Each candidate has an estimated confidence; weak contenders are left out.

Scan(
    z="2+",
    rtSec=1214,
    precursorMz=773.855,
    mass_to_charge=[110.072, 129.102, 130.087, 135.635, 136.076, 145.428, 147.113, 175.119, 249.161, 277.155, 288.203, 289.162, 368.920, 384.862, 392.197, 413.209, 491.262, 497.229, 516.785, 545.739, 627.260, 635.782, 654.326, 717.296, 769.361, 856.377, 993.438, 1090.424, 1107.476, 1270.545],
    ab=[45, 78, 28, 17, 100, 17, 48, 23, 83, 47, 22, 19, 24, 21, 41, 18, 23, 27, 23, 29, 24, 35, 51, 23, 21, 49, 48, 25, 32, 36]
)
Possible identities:
  IYYNHSDYVGGMK	very strong
Mods: none
Molecular formula: C70H99N17O21S
Bonds covered: 9 of 12
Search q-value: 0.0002
Protein match: Large ribosomal subunit protein uL13 (rplM, B0MGX5)
Residues: 73-85
Protein's organism: Anaerostipes caccae
Observed mass: 1545.695 Da
Fragment annotation:
ion	m/z
y1	147.113
y4	392.197
y5	491.262
y6	654.326
y7	769.361
y8	856.377
y9	993.438
y9^2+	497.229
y10	1107.476
y11	1270.545
y11^2+	635.782
b2	277.155
y1-18	129.102
y1-17	130.087
y10-17^2+	545.739
y11-17^2+	627.260
a2	249.161
Imm-H	110.072
Imm-Y	136.076

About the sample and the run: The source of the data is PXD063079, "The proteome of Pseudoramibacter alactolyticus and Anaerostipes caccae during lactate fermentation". Organisms in this study: Anaerostipes caccae and Pseudoramibacter alactolyticus. The sample: material: cells; time: mid-exponential phase. Proteolysis: trypsin. Run on Q Exactive, fragmented with HCD.